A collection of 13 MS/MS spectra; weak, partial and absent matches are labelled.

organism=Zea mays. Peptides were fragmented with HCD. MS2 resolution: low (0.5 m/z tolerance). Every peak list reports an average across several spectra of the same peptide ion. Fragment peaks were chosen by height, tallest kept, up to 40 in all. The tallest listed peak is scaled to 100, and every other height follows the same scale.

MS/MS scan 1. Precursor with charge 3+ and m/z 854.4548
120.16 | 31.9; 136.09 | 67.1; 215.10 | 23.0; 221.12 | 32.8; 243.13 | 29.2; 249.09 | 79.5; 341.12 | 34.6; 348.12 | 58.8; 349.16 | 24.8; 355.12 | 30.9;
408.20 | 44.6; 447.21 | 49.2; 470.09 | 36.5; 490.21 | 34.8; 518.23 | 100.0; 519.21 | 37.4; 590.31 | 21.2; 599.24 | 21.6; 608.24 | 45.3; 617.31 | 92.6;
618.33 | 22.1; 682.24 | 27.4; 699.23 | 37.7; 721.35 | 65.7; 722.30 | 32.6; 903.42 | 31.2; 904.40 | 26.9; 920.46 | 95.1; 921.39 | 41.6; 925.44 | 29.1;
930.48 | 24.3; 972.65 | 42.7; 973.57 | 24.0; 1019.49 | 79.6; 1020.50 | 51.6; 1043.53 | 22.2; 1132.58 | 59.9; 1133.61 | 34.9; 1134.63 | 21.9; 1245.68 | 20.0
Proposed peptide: YLAVAVPDEGAQ[Deamidated]TLLVQAIEAFGGK 70%; else YLAVAVPDEGAQTLLVQ[Deamidated]AIEAFGGK 20%
Ions assigned (first sequence): 408.20 [y4] | 608.24 [y6] | 721.35 [y7] | 920.46 [y9] | 1019.49 [y10] | 1132.58 [y11] | 1245.68 [y12] | 348.12 [b3] | 447.21 [b4] | 518.23 [b5] | 617.31 [b6] | 243.13 [y3-18] | 590.31 [y6-18] | 903.42 [y9-17] | 249.09 [a2] | 930.48 [a9] | 599.24 [b12-18(2+) or b6-18] | 120.16 [Imm-F] | 136.09 [Imm-Y] | 519.21 [b5 M+1] | 618.33 [b6 M+1] | 722.30 [y7 M+1] | 921.39 [y9 M+1] | 1020.50 [y10 M+1] | 1133.61 [y11 M+1]

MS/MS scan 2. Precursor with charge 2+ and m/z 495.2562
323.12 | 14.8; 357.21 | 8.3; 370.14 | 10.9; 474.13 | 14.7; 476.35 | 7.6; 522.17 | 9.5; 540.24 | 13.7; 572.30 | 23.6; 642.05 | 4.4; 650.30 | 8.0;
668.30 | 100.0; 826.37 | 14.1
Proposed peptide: YASPPQAQK 90%
Bonds covered: 3 of 8
Ions assigned: 474.13 [y4] | 668.30 [y6] | 826.37 [y8] | 650.30 [y6-18]

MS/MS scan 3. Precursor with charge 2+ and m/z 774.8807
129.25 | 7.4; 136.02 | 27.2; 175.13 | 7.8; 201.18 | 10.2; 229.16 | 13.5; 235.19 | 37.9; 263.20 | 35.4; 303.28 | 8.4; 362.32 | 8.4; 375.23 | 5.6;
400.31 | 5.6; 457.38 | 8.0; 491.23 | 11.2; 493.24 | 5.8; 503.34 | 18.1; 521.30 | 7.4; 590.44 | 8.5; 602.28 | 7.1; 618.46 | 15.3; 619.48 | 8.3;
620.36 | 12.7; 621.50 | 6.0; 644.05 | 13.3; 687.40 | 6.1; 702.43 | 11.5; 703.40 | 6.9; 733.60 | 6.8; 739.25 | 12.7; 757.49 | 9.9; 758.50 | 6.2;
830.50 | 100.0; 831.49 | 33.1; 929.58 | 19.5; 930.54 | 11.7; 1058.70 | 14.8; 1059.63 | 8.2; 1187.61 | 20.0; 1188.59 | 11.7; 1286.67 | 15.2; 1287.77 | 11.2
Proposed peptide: YVVEEVPDDAERK 99%
Bonds covered: 9 of 12
Ions assigned: 303.28 [y2] | 503.34 [y4] | 618.46 [y5] | 733.60 [y6] | 830.50 [y7] | 929.58 [y8] | 1058.70 [y9] | 1187.61 [y10] | 1286.67 [y11] | 644.05 [y11(2+)] | 263.20 [b2] | 362.32 [b3] | 491.23 [b4] | 620.36 [b5] | 129.25 [y1-18] | 602.28 [b5-18] | 235.19 [a2] | 621.50 [b5 M+1] | 831.49 [y7 M+1] | 930.54 [y8 M+1] | 1059.63 [y9 M+1] | 1188.59 [y10 M+1] | 1287.77 [y11 M+1]

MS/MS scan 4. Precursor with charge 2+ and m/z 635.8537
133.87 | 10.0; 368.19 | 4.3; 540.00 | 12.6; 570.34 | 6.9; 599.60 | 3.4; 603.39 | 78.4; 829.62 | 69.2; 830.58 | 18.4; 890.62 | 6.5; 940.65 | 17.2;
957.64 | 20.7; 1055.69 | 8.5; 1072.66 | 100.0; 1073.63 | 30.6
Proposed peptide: VVDQLLAEQGAK 90%
Bonds covered: 4 of 11
Ions assigned: 603.39 [y6] | 829.62 [y8] | 957.64 [y9] | 1072.66 [y10] | 940.65 [y9-17] | 1055.69 [y10-17] | 830.58 [y8 M+1] | 1073.63 [y10 M+1]

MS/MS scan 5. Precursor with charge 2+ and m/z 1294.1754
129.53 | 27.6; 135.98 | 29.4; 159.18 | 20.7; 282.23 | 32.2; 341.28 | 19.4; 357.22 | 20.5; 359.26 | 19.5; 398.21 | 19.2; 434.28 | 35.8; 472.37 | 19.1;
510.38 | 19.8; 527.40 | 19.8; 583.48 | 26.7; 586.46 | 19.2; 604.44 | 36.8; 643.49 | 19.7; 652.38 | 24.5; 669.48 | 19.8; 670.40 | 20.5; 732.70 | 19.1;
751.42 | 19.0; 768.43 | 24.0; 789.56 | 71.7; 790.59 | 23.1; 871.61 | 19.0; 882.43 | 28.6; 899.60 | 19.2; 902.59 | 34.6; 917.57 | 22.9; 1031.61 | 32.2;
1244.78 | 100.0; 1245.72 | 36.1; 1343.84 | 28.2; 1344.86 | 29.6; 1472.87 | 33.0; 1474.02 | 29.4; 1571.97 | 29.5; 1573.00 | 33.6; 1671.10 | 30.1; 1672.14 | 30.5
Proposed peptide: VSIMNDGSIVVEVGGVEIGQGLWTK 90%
Bonds covered: 10 of 24
Ions assigned: 434.28 [y3] | 604.44 [y5] | 732.70 [y6] | 789.56 [y7] | 902.59 [y8] | 1031.61 [y9] | 1244.78 [y12] | 1472.87 [y14] | 1571.97 [y15] | 1671.10 [y16] | 917.57 [b9] | 586.46 [y5-18] | 282.23 [b3-18] | 527.40 [b5-18] | 643.49 [b6-17] | 899.60 [b9-18] | 1343.84 [y13 or b13] | 790.59 [y7 M+1] | 1245.72 [y12 M+1] | 1474.02 [y14 M+1] | 1573.00 [y15 M+1] | 1672.14 [y16 M+1]

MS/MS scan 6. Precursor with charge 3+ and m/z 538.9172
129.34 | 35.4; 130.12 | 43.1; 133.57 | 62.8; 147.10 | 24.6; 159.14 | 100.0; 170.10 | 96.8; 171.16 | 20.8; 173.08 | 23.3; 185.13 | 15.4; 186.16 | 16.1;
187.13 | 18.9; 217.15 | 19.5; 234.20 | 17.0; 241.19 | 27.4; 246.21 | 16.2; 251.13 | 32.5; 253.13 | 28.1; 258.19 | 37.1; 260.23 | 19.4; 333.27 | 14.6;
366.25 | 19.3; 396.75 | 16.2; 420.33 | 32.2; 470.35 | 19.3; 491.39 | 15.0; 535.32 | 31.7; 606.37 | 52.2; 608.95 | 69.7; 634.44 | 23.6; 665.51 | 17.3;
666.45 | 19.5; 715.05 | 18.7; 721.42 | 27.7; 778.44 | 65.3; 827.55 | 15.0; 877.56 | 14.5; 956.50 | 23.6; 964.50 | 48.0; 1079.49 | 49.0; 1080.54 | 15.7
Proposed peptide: WVLHDWGDADC[Carbamidomethyl]IK 99%
Bonds covered: 12 of 12
Ions assigned: 147.10 [y1] | 260.23 [y2] | 420.33 [y3] | 535.32 [y4] | 606.37 [y5] | 721.42 [y6] | 778.44 [y7] | 964.50 [y8] | 1079.49 [y9] | 608.95 [y10(2+)] | 665.51 [y11(2+)] | 715.05 [y12(2+)] | 130.12 [y1-17] | 258.19 [a2] | 159.14 [Imm-W]

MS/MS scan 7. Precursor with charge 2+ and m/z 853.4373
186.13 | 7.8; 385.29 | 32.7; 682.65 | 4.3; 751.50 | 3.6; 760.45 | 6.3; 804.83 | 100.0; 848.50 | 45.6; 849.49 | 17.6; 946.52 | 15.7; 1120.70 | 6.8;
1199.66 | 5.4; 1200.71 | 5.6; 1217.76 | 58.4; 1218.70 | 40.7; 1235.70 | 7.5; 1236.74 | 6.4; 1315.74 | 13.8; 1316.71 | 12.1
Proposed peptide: YVKPSGKPEPAS[Phospho]PLR 90%
Bonds covered: 5 of 14
Ions assigned: 385.29 [y3] | 849.49 [y7] | 946.52 [y8] | 1218.70 [y11] | 1315.74 [y12] | 760.45 [b7] | 751.50 [y7-98] | 848.50 [y8-98] | 1120.70 [y11-98] | 1200.71 [y11-18] | 1217.76 [y12-98] | 804.83 [precursor-98(2+)] | 1316.71 [y12 M+1]

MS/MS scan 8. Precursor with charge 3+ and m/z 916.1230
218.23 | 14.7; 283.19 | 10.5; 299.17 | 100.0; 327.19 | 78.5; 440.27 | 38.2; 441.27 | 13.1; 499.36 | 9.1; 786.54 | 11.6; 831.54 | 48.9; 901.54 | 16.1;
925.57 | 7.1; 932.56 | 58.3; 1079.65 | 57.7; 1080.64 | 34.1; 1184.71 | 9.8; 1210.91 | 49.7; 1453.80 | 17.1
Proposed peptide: YYLLMNRPEASDTLFTWADLQAK 90%
Bonds covered: 7 of 22
Ions assigned: 218.23 [y2] | 831.54 [y7] | 932.56 [y8] | 1079.65 [y9] | 1210.91 [y21(2+)] | 327.19 [b2] | 440.27 [b3] | 1453.80 [b12] | 299.17 [a2] | 441.27 [b3 M+1] | 1080.64 [y9 M+1]

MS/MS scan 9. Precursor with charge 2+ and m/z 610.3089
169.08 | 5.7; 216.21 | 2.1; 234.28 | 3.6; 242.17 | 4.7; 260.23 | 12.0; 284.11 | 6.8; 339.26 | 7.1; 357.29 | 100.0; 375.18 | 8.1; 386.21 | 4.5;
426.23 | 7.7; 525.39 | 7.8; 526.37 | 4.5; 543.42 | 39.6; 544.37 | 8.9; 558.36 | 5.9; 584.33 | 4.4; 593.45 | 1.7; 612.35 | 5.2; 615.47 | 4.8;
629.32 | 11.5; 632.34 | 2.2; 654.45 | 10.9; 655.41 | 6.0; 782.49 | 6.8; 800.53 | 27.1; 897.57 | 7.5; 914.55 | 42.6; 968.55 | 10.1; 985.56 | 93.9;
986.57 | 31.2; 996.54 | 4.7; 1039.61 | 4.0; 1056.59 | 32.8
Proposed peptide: YAANEQWPLK 99%
Bonds covered: 7 of 9
Ions assigned: 260.23 [y2] | 357.29 [y3] | 543.42 [y4] | 800.53 [y6] | 914.55 [y7] | 985.56 [y8] | 1056.59 [y9] | 242.17 [y2-18] | 339.26 [y3-18] | 525.39 [y4-18] | 654.45 [y5-17] | 782.49 [y6-18] | 897.57 [y7-17] | 968.55 [y8-17] | 1039.61 [y9-17] | 544.37 [y4 M+1] | 655.41 [y5-17 M+1] | 986.57 [y8 M+1]

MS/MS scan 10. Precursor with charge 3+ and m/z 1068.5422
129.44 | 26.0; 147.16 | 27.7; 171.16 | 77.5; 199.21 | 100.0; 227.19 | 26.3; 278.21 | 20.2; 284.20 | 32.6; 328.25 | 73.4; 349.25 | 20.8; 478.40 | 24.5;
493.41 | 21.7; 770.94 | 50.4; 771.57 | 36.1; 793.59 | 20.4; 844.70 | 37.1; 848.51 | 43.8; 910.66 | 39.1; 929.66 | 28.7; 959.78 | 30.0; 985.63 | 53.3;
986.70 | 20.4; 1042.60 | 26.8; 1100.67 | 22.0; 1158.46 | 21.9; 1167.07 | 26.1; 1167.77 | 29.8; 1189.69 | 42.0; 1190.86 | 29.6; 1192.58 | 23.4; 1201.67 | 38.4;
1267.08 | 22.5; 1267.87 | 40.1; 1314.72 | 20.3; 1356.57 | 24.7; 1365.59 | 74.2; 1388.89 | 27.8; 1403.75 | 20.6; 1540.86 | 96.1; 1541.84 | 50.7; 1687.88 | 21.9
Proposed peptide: VVEFPDAIHTFFLFPELTDHGTLVEAMK 99%
Bonds covered: 16 of 27
Ions assigned: 147.16 [y1] | 278.21 [y2] | 349.25 [y3] | 478.40 [y4] | 848.51 [y8] | 985.63 [y9] | 493.41 [y9(2+)] | 1100.67 [y10] | 1201.67 [y11] | 1314.72 [y12] | 1540.86 [y14] | 770.94 [y14(2+)] | 1687.88 [y15] | 844.70 [y15(2+)] | 1167.07 [y20(2+)] | 1365.59 [y24(2+)] | 910.66 [y24(3+)] | 959.78 [y25(3+)] | 199.21 [b2] | 328.25 [b3] | 1403.75 [b12] | 171.16 [a2] | 1158.46 [y20-18(2+) or y20-17(2+)] | 1356.57 [y24-18(2+) or y24-17(2+)] | 986.70 [y9 M+1] | 1541.84 [y14 M+1]

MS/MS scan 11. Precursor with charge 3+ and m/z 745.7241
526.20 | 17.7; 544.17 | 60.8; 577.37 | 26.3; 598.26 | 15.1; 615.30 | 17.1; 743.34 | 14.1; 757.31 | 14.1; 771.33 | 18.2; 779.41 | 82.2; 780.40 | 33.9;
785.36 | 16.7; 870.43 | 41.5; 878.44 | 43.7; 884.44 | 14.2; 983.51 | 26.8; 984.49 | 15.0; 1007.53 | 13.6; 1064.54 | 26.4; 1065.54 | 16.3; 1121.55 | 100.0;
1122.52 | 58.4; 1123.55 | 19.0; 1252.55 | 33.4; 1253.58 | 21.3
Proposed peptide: VVSDELVQLMGGEVSDLVFAK 90%
Bonds covered: 8 of 20
Ions assigned: 577.37 [y5] | 779.41 [y7] | 878.44 [y8] | 1007.53 [y9] | 1064.54 [y10] | 1121.55 [y11] | 1252.55 [y12] | 870.43 [b8] | 983.51 [b9] | 615.30 [a6 or b12(2+)] | 780.40 [y7 M+1] | 984.49 [b9 M+1] | 1065.54 [y10 M+1] | 1122.52 [y11 M+1] | 1253.58 [y12 M+1]

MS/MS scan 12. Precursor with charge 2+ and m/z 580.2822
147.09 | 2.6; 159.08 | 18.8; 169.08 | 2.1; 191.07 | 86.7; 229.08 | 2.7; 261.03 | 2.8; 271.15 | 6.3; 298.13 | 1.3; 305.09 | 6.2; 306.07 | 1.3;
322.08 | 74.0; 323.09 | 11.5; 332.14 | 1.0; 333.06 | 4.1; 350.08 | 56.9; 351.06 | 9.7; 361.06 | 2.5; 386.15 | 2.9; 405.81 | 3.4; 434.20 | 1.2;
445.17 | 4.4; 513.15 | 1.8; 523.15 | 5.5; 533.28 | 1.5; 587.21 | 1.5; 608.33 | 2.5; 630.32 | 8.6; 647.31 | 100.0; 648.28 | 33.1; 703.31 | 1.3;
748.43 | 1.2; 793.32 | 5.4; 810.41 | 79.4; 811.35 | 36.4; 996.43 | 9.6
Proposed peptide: YWYPFDIR 90%
Bonds covered: 3 of 7
Ions assigned: 647.31 [y5] | 810.41 [y6] | 405.81 [y6(2+)] | 996.43 [y7] | 350.08 [b2] | 513.15 [b3] | 271.15 [y2-17] | 386.15 [y3-17] | 630.32 [y5-17] | 793.32 [y6-17] | 332.14 [b2-18] | 333.06 [b2-17] | 322.08 [a2] | 159.08 [Imm-W] | 351.06 [b2 M+1] | 648.28 [y5 M+1] | 811.35 [y6 M+1]

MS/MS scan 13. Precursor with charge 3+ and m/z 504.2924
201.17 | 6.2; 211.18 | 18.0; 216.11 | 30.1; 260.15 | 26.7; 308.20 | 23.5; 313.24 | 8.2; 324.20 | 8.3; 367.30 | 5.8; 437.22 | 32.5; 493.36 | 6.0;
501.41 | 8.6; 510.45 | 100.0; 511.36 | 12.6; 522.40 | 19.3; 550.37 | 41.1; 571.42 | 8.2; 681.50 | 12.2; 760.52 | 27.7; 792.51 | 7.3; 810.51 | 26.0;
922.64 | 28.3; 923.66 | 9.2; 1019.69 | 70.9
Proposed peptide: YLTNPIEGLHIIK 90%
Bonds covered: 3 of 12
Ions assigned: 260.15 [y2] | 922.64 [y8] | 308.20 [y8(3+)] | 1019.69 [y9] | 493.36 [y4-17] | 792.51 [y7-17] | 571.42 [b5-18] | 501.41 [b9(2+) or y9-18(2+)] | 510.45 [y4 or y9(2+)] | 923.66 [y8 M+1]